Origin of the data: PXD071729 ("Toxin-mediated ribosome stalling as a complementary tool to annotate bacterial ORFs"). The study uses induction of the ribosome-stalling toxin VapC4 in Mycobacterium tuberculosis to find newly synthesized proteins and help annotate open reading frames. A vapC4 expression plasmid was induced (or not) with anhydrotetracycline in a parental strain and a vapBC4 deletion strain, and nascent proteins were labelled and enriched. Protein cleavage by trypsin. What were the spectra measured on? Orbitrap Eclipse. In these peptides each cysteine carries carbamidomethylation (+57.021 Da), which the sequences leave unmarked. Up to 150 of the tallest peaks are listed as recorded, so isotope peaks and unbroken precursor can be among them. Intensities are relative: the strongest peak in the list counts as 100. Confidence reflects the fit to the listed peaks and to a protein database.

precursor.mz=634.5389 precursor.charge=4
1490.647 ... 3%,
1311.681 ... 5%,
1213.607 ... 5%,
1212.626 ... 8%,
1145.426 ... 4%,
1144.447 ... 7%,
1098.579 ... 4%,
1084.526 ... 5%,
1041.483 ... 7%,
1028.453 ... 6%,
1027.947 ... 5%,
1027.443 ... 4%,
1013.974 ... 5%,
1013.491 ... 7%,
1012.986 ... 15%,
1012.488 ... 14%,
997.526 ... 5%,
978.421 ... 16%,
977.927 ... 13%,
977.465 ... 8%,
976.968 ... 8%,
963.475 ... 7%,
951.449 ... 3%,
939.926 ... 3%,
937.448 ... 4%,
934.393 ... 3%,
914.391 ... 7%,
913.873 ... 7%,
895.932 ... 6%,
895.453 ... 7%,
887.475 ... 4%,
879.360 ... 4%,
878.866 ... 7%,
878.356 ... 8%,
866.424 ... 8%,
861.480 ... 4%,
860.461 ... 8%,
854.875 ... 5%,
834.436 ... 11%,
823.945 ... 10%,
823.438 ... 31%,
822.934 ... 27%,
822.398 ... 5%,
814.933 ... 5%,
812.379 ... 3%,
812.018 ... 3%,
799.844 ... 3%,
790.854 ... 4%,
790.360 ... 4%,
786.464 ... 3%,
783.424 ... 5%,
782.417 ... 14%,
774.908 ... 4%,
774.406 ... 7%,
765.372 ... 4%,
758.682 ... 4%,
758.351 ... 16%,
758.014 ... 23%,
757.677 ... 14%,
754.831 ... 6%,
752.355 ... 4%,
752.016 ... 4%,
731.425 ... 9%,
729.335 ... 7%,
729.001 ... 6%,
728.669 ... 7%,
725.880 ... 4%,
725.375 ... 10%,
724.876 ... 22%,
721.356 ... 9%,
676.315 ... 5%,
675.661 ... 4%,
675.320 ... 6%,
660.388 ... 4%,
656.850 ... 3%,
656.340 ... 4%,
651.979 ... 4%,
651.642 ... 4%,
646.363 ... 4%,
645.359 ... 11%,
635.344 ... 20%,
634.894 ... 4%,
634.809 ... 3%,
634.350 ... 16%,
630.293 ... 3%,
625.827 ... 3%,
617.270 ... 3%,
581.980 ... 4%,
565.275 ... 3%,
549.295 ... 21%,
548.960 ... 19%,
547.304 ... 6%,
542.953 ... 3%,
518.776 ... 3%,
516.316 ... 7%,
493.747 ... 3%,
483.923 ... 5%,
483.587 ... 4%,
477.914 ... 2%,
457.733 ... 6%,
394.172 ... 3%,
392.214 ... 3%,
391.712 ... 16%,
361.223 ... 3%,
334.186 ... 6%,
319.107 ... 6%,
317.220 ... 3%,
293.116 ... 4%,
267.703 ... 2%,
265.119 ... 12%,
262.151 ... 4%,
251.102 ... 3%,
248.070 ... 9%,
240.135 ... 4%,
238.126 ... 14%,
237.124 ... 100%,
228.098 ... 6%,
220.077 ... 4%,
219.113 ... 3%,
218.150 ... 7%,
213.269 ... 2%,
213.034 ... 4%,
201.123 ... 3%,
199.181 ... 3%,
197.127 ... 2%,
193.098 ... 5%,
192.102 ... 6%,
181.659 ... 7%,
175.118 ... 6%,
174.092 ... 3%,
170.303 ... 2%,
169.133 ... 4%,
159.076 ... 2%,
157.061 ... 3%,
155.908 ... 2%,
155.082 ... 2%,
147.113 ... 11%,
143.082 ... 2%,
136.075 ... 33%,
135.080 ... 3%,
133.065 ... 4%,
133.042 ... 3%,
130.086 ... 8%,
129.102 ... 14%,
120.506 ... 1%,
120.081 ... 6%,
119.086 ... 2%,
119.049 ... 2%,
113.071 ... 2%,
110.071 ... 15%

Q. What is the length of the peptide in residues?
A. Length: 21 residues.

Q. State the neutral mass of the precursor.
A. Computed: 2534.126 Da. Method: (m/z − 1.00728) × 4.

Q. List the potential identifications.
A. TYSCAYFERDDMTLHEAQVAK (confident, 99%)

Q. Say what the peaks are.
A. [(147.113, "y1"), (218.150, "y2"), (317.220, "y3"), (516.316, "y5"), (645.359, "y6"), (782.417, "y7"), (391.712, "y7^2"), (976.968, "y16^2"), (651.642, "y16^3"), (1012.488, "y17^2"), (675.320, "y17^3"), (728.669, "y18^3"), (757.677, "y19^3"), (265.119, "b2"), (129.102, "y1-H2O"), (130.086, "y1-NH3"), (201.123, "y2-NH3"), (237.124, "a2"), (319.107, "internal-SCA"), (110.071, "Imm-H"), (120.081, "Imm-F"), (133.042, "Imm-C(cam)"), (136.075, "Imm-Y"), (238.126, "a2 M+1"), (392.214, "y7^2 M+1"), (646.363, "y6 M+1"), (651.979, "y16^3 M+1"), (675.661, "y17^3 M+1"), (729.001, "y18^3 M+1"), (729.335, "y18^3 M+2"), (758.014, "y19^3 M+1"), (758.351, "y19^3 M+2"), (758.682, "y19^3 M+3"), (783.424, "y7 M+1"), (977.465, "y16^2 M+1"), (1012.986, "y17^2 M+1"), (1013.491, "y17^2 M+2")]
Likely also present: ASVPVHVNTHEALWVSR, 3+, precursor 634.67. Ions: b2 159.076, y1 175.118, y2 262.151, y3 361.223, y4 547.304, y5 660.388, y6 731.425, y7 860.461, y8 997.526, y11 1311.681